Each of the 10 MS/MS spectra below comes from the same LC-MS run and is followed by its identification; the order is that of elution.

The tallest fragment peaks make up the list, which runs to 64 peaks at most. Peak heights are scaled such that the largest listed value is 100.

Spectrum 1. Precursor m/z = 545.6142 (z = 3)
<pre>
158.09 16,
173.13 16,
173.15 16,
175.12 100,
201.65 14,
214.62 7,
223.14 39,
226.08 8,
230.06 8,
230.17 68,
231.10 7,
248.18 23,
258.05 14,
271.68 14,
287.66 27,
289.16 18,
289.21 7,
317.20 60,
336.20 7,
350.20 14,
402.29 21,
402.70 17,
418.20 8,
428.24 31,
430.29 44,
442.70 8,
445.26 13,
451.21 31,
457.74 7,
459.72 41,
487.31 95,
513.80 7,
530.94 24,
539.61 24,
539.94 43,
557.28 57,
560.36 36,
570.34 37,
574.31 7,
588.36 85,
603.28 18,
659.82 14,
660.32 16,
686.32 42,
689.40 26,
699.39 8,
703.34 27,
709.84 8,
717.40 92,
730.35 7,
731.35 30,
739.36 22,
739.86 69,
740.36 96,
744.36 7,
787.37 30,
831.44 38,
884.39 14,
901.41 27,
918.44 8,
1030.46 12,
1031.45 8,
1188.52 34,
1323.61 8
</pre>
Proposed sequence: [TMT6plex]-SIGTENTEENRR
Match confidence: 99%
Calculated monoisotopic mass: 1633.8223 Da
Error: -0.9 ppm
Explained intensity: 73%
Backbone bonds with an ion: 10 of 11
Specificity: one end was not made by the enzyme
Residues the ladder does not order: N10-R11
Ion assignments: y(1)-NH3 = 158.09 | y(1) = 175.12 | y(3)-NH3²⁺ = 214.62 | y(3)²⁺ = 223.14 | cleaved tag = 230.17 | int TE = 231.10 | y(4)²⁺ = 287.66 | a(1) = 289.21 | b(1) = 317.20 | a(2) = 402.29 | y(6)²⁺ = 402.70 | y(3)-NH3 = 428.24 | b(2) = 430.29 | y(3) = 445.26 | y(7)-NH3²⁺ = 451.21 | y(7)²⁺ = 459.72 | b(3) = 487.31 | p-H2O³⁺ = 539.61 | p-NH3³⁺ = 539.94 | y(4)-NH3 = 557.28 | a(4) = 560.36 | b(4)-H2O = 570.34 | y(4) = 574.31 | b(4) = 588.36 | y(10)²⁺ = 603.28 | y(11)²⁺ = 659.82 | y(11)²⁺ isotope = 660.32 | y(5)-NH3 = 686.32 | a(5) = 689.40 | b(5)-H2O = 699.39 | y(5) = 703.34 | b(5) = 717.40 | y(6)-NH3 = 787.37 | b(6) = 831.44 | y(7)-NH3 = 901.41 | y(7) = 918.44 | y(8)-NH3 = 1030.46 | y(10)-NH3 = 1188.52

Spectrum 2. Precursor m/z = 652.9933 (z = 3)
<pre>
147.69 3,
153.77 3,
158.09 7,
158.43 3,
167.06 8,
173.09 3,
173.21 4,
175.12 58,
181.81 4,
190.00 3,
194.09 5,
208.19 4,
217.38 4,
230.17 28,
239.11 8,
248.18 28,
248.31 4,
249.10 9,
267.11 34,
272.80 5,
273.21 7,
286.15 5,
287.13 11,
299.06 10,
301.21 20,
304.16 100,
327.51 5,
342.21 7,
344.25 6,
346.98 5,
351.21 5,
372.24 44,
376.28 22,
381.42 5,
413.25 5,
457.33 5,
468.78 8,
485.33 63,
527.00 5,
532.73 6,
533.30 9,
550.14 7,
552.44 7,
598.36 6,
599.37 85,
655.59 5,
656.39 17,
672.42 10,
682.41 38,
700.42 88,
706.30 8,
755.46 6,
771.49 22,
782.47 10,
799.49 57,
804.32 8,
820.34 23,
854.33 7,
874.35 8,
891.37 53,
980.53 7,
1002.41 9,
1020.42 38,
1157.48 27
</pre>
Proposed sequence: [TMT6plex]-AALNTVHEANGTEDER isolated at M+1
Match confidence: 99%
Calculated monoisotopic mass: 1954.9547 Da
Explained intensity: 79%
Backbone bonds with an ion: 12 of 15
Residues the ladder does not order: G11-D14
Ion assignments: y(1)-NH3 = 158.09 | y(1) = 175.12 | cleaved tag = 230.17 | int HE-CO = 239.11 | int HE-H2O = 249.10 | int HE = 267.11 | a(1) = 273.21 | y(2)-H2O = 286.15 | y(2)-NH3 = 287.13 | b(1) = 301.21 | y(2) = 304.16 | a(2) = 344.25 | b(2) = 372.24 | a(3) = 457.33 | b(7)²⁺ = 468.78 | b(3) = 485.33 | b(8)²⁺ = 533.30 | b(4) = 599.37 | a(5) = 672.42 | b(5)-H2O = 682.41 | b(5) = 700.42 | y(6) = 706.30 | a(6) = 771.49 | b(6) = 799.49 | y(7) = 820.34 | y(8)-NH3 = 874.35 | y(8) = 891.37 | y(9)-H2O = 1002.41 | y(9) = 1020.42 | y(10) = 1157.48

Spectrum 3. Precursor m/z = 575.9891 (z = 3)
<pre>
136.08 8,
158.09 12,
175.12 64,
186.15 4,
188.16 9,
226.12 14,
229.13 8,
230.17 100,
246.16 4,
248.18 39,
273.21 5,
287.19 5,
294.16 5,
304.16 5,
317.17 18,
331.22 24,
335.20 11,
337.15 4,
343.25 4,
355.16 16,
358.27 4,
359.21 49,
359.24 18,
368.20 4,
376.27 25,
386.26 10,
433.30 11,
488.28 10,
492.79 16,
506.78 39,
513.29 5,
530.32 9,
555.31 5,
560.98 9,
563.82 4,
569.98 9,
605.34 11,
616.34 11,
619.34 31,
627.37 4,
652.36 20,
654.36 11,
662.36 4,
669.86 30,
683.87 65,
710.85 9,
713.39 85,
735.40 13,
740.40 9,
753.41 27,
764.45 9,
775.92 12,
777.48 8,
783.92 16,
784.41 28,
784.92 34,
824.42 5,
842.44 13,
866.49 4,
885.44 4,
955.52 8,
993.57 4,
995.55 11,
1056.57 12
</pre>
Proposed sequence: [TMT6plex]-EPGRTLEPQELAR isolated at M+1
Match confidence: 99%
Calculated monoisotopic mass: 1723.9420 Da
Explained intensity: 65%
Backbone bonds with an ion: 11 of 12
Residues the ladder does not order: P2-G3
Ion assignments: y(1)-NH3 = 158.09 | y(1) = 175.12 | int PQ = 226.12 | y(2)-NH3 = 229.13 | cleaved tag = 230.17 | y(2) = 246.16 | a(1) = 331.22 | b(4)²⁺ = 335.20 | int EPQ-H2O = 337.15 | int EPQ = 355.16 | b(1) = 359.21 | y(3) = 359.24 | y(4) = 488.28 | b(7)²⁺ = 506.78 | b(3) = 513.29 | b(8)²⁺ = 555.31 | p-NH3³⁺ = 569.98 | y(5) = 616.34 | b(9)²⁺ = 619.34 | b(4)-NH3 = 652.36 | int PGRTLE = 654.36 | b(10)²⁺ = 683.87 | y(6) = 713.39 | b(11)²⁺ = 740.40 | b(5)-NH3 = 753.41 | b(12)²⁺ = 775.92 | y(7)-H2O = 824.42 | y(7) = 842.44 | b(6)-NH3 = 866.49 | y(8) = 955.52 | y(9) = 1056.57

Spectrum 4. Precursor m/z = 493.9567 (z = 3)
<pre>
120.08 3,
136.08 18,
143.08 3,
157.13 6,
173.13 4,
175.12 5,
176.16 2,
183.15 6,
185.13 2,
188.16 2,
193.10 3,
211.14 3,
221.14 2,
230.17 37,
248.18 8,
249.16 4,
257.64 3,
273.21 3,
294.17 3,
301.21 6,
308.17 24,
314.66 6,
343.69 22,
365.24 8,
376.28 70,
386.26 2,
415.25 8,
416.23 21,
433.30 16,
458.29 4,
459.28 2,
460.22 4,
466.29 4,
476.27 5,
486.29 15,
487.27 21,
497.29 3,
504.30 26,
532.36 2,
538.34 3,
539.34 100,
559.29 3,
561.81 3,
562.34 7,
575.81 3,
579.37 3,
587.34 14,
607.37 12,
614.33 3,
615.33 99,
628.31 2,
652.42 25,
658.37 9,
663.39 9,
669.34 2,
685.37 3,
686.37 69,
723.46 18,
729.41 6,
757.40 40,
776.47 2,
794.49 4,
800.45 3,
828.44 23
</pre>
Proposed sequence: [TMT6plex]-AN[Deamidated]AQAAALYK[TMT6plex]
Match confidence: 85%
Next best: [TMT6plex]-ANAQ[Deamidated]AAALYK[TMT6plex] (10%)
Calculated monoisotopic mass: 1478.8499 Da
Error: -1.1 ppm
Explained intensity: 70%
Backbone bonds with an ion: 9 of 9
Residues the ladder does not order: none
Ion assignments for the first candidate: Imm-Y = 136.08 | int AA = 143.08 | int AL-CO = 157.13 | int AL = 185.13 | cleaved tag = 230.17 | a(1) = 273.21 | b(1) = 301.21 | y(1) = 376.28 | b(2) = 416.23 | a(3) = 459.28 | b(3) = 487.27 | y(2) = 539.34 | a(4) = 587.34 | b(4) = 615.33 | y(3) = 652.42 | a(5) = 658.37 | b(5)-NH3 = 669.34 | b(5) = 686.37 | y(4) = 723.46 | a(6) = 729.41 | b(6) = 757.40 | y(5) = 794.49 | a(7) = 800.45 | b(7) = 828.44

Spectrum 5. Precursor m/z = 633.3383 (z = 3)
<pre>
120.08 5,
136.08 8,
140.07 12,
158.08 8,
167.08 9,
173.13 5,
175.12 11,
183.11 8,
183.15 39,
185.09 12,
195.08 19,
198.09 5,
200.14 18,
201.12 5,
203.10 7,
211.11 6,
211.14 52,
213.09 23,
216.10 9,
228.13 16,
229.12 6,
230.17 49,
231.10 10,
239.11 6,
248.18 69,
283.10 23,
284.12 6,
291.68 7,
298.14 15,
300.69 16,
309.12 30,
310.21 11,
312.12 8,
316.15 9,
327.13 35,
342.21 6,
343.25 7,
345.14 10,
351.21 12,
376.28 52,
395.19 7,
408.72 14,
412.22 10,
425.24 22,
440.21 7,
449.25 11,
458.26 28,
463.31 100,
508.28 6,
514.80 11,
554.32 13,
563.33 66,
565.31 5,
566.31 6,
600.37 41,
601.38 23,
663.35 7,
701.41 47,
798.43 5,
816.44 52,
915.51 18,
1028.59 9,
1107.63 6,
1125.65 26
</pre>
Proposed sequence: ETNLDSLPLVDTHSK[TMT6plex]
Match confidence: 99%
Calculated monoisotopic mass: 1896.9996 Da
Error: -3.4 ppm
Explained intensity: 76%
Backbone bonds with an ion: 10 of 14
Residues the ladder does not order: E1-T2, L4-L7
Ion assignments: int SL-CO = 173.13 | int SL-H2O = 183.11 | int LP-CO = 183.15 | int TN-H2O = 198.09 | int NL-CO = 200.14 | int SL = 201.12 | a(2) = 203.10 | int LP = 211.14 | b(2)-H2O = 213.09 | int TN = 216.10 | int NL = 228.13 | int LD = 229.12 | cleaved tag = 230.17 | b(2) = 231.10 | int TH = 239.11 | y(3)-H2O²⁺ = 291.68 | int LDS-H2O = 298.14 | y(3)²⁺ = 300.69 | int PLV = 310.21 | int LDS = 316.15 | b(3)-H2O = 327.13 | y(4)-H2O²⁺ = 342.21 | b(3) = 345.14 | y(4)²⁺ = 351.21 | y(1) = 376.28 | y(5)²⁺ = 408.72 | int PLVD = 425.24 | b(4)-H2O = 440.21 | y(6)-H2O²⁺ = 449.25 | y(6)²⁺ = 458.26 | y(2) = 463.31 | y(7)²⁺ = 514.80 | y(8)-H2O²⁺ = 554.32 | y(8)²⁺ = 563.33 | y(3) = 600.37 | int PLVDTH = 663.35 | y(4) = 701.41 | y(5)-H2O = 798.43 | y(5) = 816.44 | y(6) = 915.51 | y(7) = 1028.59 | y(8)-H2O = 1107.63 | y(8) = 1125.65

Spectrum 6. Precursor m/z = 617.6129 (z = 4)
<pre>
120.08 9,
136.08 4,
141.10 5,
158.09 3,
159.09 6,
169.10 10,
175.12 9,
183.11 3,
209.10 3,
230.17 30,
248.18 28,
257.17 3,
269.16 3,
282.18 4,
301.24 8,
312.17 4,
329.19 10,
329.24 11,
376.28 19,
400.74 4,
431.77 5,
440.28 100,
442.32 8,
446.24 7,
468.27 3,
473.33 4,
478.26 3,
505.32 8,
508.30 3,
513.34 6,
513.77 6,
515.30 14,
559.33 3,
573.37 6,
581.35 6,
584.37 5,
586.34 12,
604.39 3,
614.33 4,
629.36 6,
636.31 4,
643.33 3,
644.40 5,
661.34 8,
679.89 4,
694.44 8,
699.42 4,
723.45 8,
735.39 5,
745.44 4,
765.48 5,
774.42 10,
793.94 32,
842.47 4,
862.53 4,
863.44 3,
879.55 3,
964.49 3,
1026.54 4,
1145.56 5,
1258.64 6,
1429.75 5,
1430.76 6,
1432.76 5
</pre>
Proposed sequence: [TMT6plex]-VIMATNRIETLDPALIRPGR isolated at M+2
Match confidence: 99%
Calculated monoisotopic mass: 2464.4151 Da
Explained intensity: 56%
Backbone bonds with an ion: 12 of 19
Residues the ladder does not order: N6-R7, I8-E9, L11-D12, A14-R17, P18-G19
Ion assignments: int PA-CO = 141.10 | y(1)-NH3 = 158.09 | int PA = 169.10 | y(1) = 175.12 | cleaved tag = 230.17 | int PAL = 282.18 | a(1) = 301.24 | y(3)-NH3 = 312.17 | y(3) = 329.19 | b(1) = 329.24 | y(8)-NH3²⁺ = 431.77 | y(8)²⁺ = 440.28 | b(2) = 442.32 | y(4)-NH3 = 468.27 | b(7)²⁺ = 508.30 | b(3) = 573.37 | y(5)-NH3 = 581.35 | b(9)²⁺ = 629.36 | b(4) = 644.40 | b(10)²⁺ = 679.89 | y(6)-NH3 = 694.44 | b(5) = 745.44 | y(7)-NH3 = 765.48 | b(12)²⁺ = 793.94 | b(13)²⁺ = 842.47 | y(8)-NH3 = 862.53 | y(8) = 879.55

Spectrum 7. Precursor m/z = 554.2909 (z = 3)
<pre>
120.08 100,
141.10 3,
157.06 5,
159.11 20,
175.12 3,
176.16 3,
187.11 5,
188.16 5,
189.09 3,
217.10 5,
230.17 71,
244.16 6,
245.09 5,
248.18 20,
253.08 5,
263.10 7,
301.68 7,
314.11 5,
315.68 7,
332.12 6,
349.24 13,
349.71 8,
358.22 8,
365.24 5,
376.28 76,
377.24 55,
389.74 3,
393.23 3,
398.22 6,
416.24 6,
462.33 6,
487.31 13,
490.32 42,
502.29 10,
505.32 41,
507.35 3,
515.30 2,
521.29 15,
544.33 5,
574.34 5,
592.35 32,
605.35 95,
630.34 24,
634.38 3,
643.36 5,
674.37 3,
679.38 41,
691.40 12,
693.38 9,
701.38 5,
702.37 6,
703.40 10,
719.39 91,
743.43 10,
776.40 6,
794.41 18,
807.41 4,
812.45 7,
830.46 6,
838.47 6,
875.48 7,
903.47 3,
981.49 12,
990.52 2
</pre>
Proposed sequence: [TMT6plex]-FLDNFDSSEK[TMT6plex] isolated at M+1
Match confidence: 99%
Calculated monoisotopic mass: 1658.8557 Da
Explained intensity: 73%
Backbone bonds with an ion: 9 of 9
Residues the ladder does not order: none
Ion assignments: Imm-F = 120.08 | cleaved tag = 230.17 | y(2)-H2O²⁺ = 244.16 | int FD = 263.10 | a(1) = 349.24 | y(1) = 376.28 | b(1) = 377.24 | a(2) = 462.33 | y(2)-H2O = 487.31 | b(2) = 490.32 | y(2) = 505.32 | y(3)-H2O = 574.34 | y(3) = 592.35 | b(3) = 605.35 | y(4) = 679.38 | a(4) = 691.40 | b(4)-H2O = 701.38 | b(4)-NH3 = 702.37 | b(4) = 719.39 | y(5)-H2O = 776.40 | y(5) = 794.41 | b(6) = 981.49

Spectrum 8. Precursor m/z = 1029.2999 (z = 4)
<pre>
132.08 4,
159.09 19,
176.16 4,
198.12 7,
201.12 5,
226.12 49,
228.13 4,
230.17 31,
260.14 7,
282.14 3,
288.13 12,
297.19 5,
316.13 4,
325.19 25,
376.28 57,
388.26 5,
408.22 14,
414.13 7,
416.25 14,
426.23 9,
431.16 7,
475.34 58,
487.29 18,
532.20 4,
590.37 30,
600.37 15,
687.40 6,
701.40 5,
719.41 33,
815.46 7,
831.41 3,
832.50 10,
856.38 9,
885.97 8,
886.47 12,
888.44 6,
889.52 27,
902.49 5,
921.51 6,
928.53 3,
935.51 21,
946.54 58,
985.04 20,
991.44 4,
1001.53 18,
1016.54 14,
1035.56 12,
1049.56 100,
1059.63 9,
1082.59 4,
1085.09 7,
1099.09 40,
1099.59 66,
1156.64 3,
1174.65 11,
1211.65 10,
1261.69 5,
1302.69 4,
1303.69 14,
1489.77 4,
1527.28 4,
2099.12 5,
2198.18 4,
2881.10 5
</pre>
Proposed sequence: [TMT6plex]-WALSQSNPSALRETVVEVPQVTWEDIGGLEDVK[TMT6plex] isolated at M+3
Match confidence: 95%
Calculated monoisotopic mass: 4110.1679 Da
Explained intensity: 87%
Backbone bonds with an ion: 24 of 32
Residues the ladder does not order: P8-T14, P19-Q20, V21-T22
Ion assignments: Imm-W = 159.09 | int PQ-CO = 198.12 | int LS = 201.12 | int PQ = 226.12 | int QV = 228.13 | cleaved tag = 230.17 | int TW-CO = 260.14 | int TW = 288.13 | int WE = 316.13 | int VPQ = 325.19 | y(1) = 376.28 | a(1) = 388.26 | b(1) = 416.25 | int PQVT = 426.23 | int WED = 431.16 | y(2) = 475.34 | b(2) = 487.29 | int TWED = 532.20 | y(3) = 590.37 | b(3) = 600.37 | b(4) = 687.40 | y(4)-H2O = 701.40 | y(4) = 719.41 | b(5) = 815.46 | y(5) = 832.50 | b(14)²⁺ = 885.97 | b(14)²⁺ isotope = 886.47 | y(6) = 889.52 | b(6) = 902.49 | y(7)-H2O = 928.53 | b(15)²⁺ = 935.51 | y(7) = 946.54 | b(16)²⁺ = 985.04 | b(7) = 1016.54 | b(17)²⁺ = 1049.56 | y(8) = 1059.63 | b(18)²⁺ = 1099.09 | b(18)²⁺ isotope = 1099.59 | y(9)-H2O = 1156.64 | y(9) = 1174.65 | b(20)²⁺ = 1211.65 | y(10) = 1303.69 | y(11) = 1489.77

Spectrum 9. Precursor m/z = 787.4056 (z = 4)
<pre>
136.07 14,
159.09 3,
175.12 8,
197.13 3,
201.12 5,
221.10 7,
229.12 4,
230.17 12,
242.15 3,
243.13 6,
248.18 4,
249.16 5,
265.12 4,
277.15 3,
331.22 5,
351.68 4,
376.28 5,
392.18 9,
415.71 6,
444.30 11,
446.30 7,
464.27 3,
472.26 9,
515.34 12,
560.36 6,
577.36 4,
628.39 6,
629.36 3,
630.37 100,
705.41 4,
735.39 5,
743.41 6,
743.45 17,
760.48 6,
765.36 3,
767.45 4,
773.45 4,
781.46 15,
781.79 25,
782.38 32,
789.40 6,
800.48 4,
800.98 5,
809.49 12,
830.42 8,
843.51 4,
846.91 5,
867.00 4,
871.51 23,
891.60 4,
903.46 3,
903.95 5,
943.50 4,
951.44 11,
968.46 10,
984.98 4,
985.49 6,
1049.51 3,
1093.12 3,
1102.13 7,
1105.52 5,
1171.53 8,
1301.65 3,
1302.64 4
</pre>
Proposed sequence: [TMT6plex]-TLADLQLEYLDLYLM[Oxidation]HWPYAFER isolated at M+1
Match confidence: 90%
Calculated monoisotopic mass: 3144.5833 Da
Explained intensity: 58%
Backbone bonds with an ion: 10 of 22
Residues the ladder does not order: L7-M15, P18-E22
Ion assignments: Imm-Y = 136.07 | Imm-W = 159.09 | y(1) = 175.12 | int DL-CO = 201.12 | int DL = 229.12 | cleaved tag = 230.17 | int LQ = 242.15 | int LE = 243.13 | int YL-CO = 249.16 | int YL = 277.15 | b(1) = 331.22 | int YLD = 392.18 | b(2) = 444.30 | b(3) = 515.34 | b(4) = 630.37 | b(5) = 743.45 | y(6)-NH3 = 765.36 | y(6) = 782.38 | a(6) = 843.51 | b(6) = 871.51 | y(7)-NH3 = 951.44 | y(7) = 968.46 | y(8) = 1105.52 | y(10)-CH4SO = 1301.65 | y(10)-CH4SO isotope = 1302.64

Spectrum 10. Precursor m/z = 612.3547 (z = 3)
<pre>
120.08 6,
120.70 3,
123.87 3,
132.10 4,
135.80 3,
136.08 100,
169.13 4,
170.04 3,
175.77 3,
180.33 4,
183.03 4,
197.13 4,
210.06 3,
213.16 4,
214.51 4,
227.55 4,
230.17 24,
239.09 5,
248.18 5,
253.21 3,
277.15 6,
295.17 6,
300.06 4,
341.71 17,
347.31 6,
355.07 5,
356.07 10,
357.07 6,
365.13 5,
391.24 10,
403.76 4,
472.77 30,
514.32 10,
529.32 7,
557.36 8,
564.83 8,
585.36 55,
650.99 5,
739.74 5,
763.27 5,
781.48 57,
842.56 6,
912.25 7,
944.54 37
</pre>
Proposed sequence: [TMT6plex]-VGAGAPVYLAAVLEYL
Match confidence: 90%
Calculated monoisotopic mass: 1834.0443 Da
Error: -1.1 ppm
Explained intensity: 62%
Backbone bonds with an ion: 6 of 15
Specificity: one end was not made by the enzyme
Residues the ladder does not order: V1-G4, P6-V7, L9-E14
Ion assignments: y(1) = 132.10 | Imm-Y = 136.08 | int PV-CO = 169.13 | int PV = 197.13 | int VL = 213.16 | cleaved tag = 230.17 | y(2)-H2O = 277.15 | y(2) = 295.17 | b(4) = 514.32 | a(5) = 557.36 | b(5) = 585.36 | b(7) = 781.48 | b(8) = 944.54

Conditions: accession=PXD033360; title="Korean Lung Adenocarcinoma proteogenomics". The origin of the sample is Homo sapiens. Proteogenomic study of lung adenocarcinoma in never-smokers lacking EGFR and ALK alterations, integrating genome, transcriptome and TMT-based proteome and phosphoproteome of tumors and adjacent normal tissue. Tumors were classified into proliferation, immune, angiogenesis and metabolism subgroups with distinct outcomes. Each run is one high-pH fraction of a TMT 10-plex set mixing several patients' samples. Sample conditions: material: lung tissue; clinical group: never-smoker lung adenocarcinoma without EGFR or ALK alteration; extract: tryptic peptides, high-pH reversed-phase fraction, global proteome; fraction: 18. For digestion, trypsin was used. Acquired on Q Exactive with HCD.